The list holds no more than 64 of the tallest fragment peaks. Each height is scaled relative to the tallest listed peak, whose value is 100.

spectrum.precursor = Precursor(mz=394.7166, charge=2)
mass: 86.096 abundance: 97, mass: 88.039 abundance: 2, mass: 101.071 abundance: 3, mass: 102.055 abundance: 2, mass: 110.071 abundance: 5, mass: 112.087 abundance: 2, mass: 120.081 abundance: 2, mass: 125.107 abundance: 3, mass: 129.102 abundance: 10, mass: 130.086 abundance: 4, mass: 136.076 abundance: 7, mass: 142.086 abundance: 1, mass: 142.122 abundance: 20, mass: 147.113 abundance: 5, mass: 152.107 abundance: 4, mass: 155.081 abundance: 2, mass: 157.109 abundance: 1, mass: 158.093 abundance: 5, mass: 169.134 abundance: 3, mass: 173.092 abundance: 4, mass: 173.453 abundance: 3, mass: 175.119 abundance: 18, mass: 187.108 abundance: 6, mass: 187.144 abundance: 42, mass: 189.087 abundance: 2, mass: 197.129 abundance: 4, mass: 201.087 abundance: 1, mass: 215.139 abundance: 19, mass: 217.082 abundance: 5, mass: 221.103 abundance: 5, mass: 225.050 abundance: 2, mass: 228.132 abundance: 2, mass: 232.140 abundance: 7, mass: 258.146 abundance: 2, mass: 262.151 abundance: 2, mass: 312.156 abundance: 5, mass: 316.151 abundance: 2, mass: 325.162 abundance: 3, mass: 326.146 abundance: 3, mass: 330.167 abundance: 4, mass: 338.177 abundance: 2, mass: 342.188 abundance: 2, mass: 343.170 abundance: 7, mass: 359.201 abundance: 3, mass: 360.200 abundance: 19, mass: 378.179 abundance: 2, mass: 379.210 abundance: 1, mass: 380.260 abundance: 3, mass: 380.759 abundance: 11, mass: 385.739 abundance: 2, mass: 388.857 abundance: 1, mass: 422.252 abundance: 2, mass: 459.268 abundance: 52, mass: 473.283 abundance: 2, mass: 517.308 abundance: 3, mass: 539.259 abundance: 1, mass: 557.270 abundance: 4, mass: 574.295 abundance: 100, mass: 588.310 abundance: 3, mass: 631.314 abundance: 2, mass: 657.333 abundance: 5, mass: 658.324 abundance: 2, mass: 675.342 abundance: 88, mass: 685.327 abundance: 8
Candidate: ITDVQGR, probability 0.99
PTMs: none
Theoretical neutral mass: 787.4188 Da
Precursor error: -0.2 ppm
Cleavages seen: 6 of 6
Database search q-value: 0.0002
Precursor neutral mass: 787.419 Da
Residues the ladder does not order: none
Ions assigned: imm. L/I at 86.096 | imm. D at 88.039 | imm. Q at 101.071 | imm. R-NH3 at 112.087 | y1-H2O at 157.109 | y1-NH3 at 158.093 | y1 at 175.119 | a2 at 187.144 | internal TD-CO at 189.087 | b2-H2O at 197.129 | b2 at 215.139 | internal TD at 217.082 | y2 at 232.140 | b3-H2O at 312.156 | internal TDV at 316.151 | b3 at 330.167 | y6++ at 338.177 | y3-H2O at 342.188 | y3-NH3 at 343.170 | y3 at 360.200 | y4 at 459.268 | y5-NH3 at 557.270 | y5 at 574.295 | y6-H2O at 657.333 | y6-NH3 at 658.324 | y6 at 675.342

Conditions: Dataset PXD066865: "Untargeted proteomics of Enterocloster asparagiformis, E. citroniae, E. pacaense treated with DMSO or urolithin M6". Recorded for this sample: material: cell lysate; treatment: vehicle (DMSO); time: 4 h. Cleaved with trypsin. Mass spectrometer: Orbitrap Fusion.